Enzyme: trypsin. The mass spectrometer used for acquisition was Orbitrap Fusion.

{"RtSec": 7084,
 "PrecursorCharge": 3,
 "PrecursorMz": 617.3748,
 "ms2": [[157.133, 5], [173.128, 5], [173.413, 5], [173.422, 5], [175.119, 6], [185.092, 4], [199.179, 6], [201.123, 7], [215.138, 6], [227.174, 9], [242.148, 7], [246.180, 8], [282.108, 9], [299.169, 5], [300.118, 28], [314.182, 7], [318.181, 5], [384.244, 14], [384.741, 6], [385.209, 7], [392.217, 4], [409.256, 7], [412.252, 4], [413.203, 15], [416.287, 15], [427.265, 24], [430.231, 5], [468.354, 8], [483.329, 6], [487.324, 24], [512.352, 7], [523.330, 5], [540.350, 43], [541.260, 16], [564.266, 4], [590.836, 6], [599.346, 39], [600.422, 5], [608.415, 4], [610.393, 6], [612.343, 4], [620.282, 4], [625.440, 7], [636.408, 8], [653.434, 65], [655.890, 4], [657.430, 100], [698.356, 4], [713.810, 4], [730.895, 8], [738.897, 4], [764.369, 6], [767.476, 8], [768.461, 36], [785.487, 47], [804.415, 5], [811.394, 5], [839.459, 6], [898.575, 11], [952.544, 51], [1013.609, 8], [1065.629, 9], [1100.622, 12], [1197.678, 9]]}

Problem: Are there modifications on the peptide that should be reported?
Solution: No modification to report.

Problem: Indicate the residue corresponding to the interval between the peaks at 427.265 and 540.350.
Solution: Gap: 113.085 | Match: leucine or isoleucine (L/I) | Residue mass: 113.084

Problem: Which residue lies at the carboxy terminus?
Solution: K (lysine).

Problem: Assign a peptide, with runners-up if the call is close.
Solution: ANKIIIPSDIQGIAGLVK 99%

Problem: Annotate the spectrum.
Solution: 185.092 -> internal-PS, 199.179 -> internal-II-CO, 227.174 -> internal-II, 242.148 -> internal-IQ, 246.180 -> y2, 282.108 -> internal-PSD-H2O, 299.169 -> internal-IQG, 300.118 -> internal-PSD, 314.182 -> b3, 409.256 -> b4-H2O, 412.252 -> internal-IQGI, 413.203 -> internal-IPSD, 416.287 -> y4, 427.265 -> b4, 468.354 -> internal-KIII, 487.324 -> y5, 512.352 -> a5, 523.330 -> b5-NH3, 540.350 -> b5, 541.260 -> internal-PSDIQ, 590.836 -> y12-NH3++, 599.346 -> y12++, 625.440 -> a6, 636.408 -> b6-NH3, 653.434 -> b6, 655.890 -> y13++, 657.430 -> y7, 768.461 -> y8-NH3, 785.487 -> y8, 898.575 -> y9, 952.544 -> b9, 1013.609 -> y10, 1065.629 -> b10, 1100.622 -> y11, 1197.678 -> y12

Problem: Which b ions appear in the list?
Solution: b3, b4, b5, b6, b9 and b10.

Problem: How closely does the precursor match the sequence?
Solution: The calculated m/z is 617.3752, so the error is -0.6 ppm.

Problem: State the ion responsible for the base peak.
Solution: The ion observed at m/z 657.430 is y7. It represents the last 7 residues (GIAGLVK), charge 1+.